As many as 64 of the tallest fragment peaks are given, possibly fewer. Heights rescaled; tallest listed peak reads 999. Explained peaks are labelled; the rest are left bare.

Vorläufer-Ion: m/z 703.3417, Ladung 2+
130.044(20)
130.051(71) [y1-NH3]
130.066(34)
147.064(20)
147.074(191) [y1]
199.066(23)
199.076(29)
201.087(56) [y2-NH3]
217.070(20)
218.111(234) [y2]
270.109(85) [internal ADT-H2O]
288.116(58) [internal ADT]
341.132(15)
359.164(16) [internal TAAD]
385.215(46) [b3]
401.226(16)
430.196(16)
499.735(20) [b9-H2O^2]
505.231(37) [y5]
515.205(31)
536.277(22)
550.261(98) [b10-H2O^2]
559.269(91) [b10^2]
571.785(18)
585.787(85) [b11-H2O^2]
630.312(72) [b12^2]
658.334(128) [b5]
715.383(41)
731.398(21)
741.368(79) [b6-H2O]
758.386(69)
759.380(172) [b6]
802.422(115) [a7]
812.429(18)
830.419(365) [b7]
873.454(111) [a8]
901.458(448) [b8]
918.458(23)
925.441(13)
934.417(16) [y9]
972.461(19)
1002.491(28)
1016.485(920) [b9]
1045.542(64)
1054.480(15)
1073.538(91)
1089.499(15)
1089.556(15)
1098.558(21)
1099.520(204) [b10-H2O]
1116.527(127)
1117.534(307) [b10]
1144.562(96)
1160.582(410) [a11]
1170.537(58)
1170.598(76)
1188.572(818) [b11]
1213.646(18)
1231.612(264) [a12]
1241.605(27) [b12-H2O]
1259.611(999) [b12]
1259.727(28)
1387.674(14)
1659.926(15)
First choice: DLRSWTAADTAAQ [near certain]
Calculated monoisotopic mass: 1404.6634 Da; Share of listed intensity explained: 85%; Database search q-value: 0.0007; Residues the ladder does not order: D1-R3

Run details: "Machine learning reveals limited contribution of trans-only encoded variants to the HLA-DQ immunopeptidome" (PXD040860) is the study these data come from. Organism of origin: Homo sapiens. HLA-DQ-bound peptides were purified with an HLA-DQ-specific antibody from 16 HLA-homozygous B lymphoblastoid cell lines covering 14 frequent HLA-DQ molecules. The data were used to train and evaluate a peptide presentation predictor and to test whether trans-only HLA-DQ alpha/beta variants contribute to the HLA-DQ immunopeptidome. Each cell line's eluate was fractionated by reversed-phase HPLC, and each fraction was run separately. HLA-DQ affinity purification with SPVL3 antibody from cell pellets, acid elution, offline C18 RP-HPLC fractionation at pH 2 (2-min fractions), with iRT peptides added; nanoLC C18 gradient, TripleTOF 5600, positive mode IDA with CID. Sample conditions: run type: fraction series; strain: IHW09031; material: HLA-homozygous B lymphoblastoid cells; medium: RPMI with 15% fetal bovine serum and sodium pyruvate; extract: HLA-DQ-bound peptides (SPVL3 antibody affinity eluate); fraction: RP-HPLC fraction 19. Undigested sample; no protease applied. Recorded on TripleTOF 5600.